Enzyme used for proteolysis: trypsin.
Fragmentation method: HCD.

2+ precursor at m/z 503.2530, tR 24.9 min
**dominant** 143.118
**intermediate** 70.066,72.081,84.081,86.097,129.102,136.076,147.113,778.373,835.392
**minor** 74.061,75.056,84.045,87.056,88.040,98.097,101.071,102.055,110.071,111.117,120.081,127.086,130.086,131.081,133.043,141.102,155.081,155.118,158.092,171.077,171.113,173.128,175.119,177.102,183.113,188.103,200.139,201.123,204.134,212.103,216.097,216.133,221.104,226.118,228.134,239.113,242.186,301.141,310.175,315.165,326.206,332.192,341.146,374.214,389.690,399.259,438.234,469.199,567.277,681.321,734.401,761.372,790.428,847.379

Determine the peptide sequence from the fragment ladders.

The neutral mass is 1004.491 Da for the 2+ precursor at m/z 503.2530.

The y series goes from the C-terminus, and its starting value is water plus a proton (19.018):
y1 147.113: +128.095 = K
y2 310.175: +163.062 = Y
y3 438.234: +128.059 = Q
y4 567.277: +129.043 = E
y5 681.321: +114.044 = N
y6 778.373: +97.052 = P
y7 835.392: +57.019 = G
The gap from the last y ion to the whole peptide (MH+) is 170.11, which corresponds to L/I with the terminal +57.02

b ions in order from the N-terminus, measured from a proton (1.007):
b1 171.113: +170.106 = L/I with the terminal +57.02
b2 228.134: +57.021 = G

Match = (+57.02)-LGPNEQYK, mass (calc.) = 1004.493 Da. The steps do not tell L from I, so the letters chosen there are not shown by the ladders.

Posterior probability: 90%
Fragment annotation:
* 70.066 = imm. P
* 84.045 = imm. E-H2O
* 84.081 = imm. K-NH3
* 86.097 = imm. L/I
* 87.056 = imm. N
* 101.071 = imm. Q
* 102.055 = imm. E
* 127.086 = int GP-CO
* 129.102 = y1-H2O
* 130.086 = y1-NH3
* 136.076 = imm. Y
* 143.118 = a1
* 147.113 = y1
* 155.081 = int GP
* 171.113 = b1
* 200.139 = a2
* 212.103 = int PN
* 228.134 = b2
* 310.175 = y2
* 341.146 = int PNE
* 389.690 = y6^2+
* 438.234 = y3
* 567.277 = y4
* 681.321 = y5
* 778.373 = y6
* 835.392 = y7